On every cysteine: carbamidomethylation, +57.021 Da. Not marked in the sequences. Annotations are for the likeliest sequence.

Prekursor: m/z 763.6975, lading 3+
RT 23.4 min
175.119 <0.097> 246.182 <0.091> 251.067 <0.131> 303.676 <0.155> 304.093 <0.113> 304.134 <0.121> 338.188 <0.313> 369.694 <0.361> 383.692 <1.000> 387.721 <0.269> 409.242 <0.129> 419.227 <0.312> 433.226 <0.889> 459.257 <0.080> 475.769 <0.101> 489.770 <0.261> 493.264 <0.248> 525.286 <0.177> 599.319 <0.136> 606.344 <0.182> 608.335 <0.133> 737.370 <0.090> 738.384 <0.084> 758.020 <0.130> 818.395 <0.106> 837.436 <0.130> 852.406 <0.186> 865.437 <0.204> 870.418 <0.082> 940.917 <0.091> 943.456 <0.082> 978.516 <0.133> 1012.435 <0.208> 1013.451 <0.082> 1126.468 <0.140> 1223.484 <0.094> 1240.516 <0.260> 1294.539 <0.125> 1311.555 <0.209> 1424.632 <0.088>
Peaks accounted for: 246.182 is y2 | 303.676 is b5²⁺ | 338.188 is b3-H2O | 383.692 is b6²⁺ | 409.242 is y3 | 433.226 is b7²⁺ | 489.770 is b8²⁺ | 493.264 is b4 | 525.286 is b9²⁺ | 606.344 is b5 | 608.335 is y5 | 737.370 is y6 | 758.020 is parent-NH3³⁺ | 852.406 is y7 | 865.437 is b7 | 940.917 is b16²⁺ | 978.516 is b8 | 1012.435 is y8 | 1013.451 is b17-H2O²⁺ | 1126.468 is y9 | 1223.484 is y10-NH3 | 1240.516 is y10 | 1294.539 is y11-NH3 | 1311.555 is y11 | 1424.632 is y12
Suggested sequence: RQAHLCVLANNCDEAQYVK
Reliability: 99%
Mods: only the fixed ones | Precursor mass error: -3.6 ppm | Backbone bonds with an ion: 13 of 18 | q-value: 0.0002 | Neutral mass: 2288.071 Da | Order not shown by the fragments: R1-H4, A15-Q16, V18-K19

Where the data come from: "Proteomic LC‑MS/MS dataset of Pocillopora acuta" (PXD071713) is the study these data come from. organism=Pocillopora acuta. Protease used: trypsin. Mass spectrometer Q Exactive HF, fragmentation HCD.